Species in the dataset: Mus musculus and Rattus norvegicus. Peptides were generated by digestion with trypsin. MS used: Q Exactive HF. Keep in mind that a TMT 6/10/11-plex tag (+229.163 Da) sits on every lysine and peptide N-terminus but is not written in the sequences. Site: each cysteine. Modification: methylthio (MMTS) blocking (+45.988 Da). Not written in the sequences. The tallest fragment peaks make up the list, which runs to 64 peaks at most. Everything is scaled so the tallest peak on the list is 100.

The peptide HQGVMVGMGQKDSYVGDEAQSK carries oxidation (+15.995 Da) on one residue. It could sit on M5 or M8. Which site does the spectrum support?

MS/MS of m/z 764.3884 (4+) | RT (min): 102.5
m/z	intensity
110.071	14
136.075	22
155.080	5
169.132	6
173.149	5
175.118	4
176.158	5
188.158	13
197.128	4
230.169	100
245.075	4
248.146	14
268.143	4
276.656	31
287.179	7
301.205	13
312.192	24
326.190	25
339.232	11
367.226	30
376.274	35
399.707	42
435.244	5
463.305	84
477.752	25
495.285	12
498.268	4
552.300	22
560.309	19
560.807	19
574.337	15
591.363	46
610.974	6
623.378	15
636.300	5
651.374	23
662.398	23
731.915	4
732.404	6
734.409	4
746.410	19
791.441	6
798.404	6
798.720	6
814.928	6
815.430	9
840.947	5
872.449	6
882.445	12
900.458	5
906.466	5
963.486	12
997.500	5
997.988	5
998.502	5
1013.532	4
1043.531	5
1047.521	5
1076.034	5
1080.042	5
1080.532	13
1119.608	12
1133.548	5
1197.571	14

Fits M5, not M8: b5++ at 399.707 and b7++ at 477.752. The site of modification is M5; the peptide is HQGVM(ox)VGMGQKDSYVGDEAQSK.

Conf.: 99%
Fragment annotation:
immonium H: 110.07
immonium Y: 136.08
cleaved tag: 230.17
internal DE: 245.08
b2++: 248.15
b3-NH3++: 268.14
b3++: 276.66
y3-H2O++: 287.18
b4++: 326.19
a1: 339.23
b1: 367.23
y1: 376.27
b5++: 399.71
y2: 463.31
b7++: 477.75
b2: 495.29
b3: 552.30
y3-NH3: 574.34
y3: 591.36
a4: 623.38
b4: 651.37
y4: 662.40
b5-CH4SO: 734.41
y5: 791.44
b5: 798.40
y6: 906.47
y7: 963.49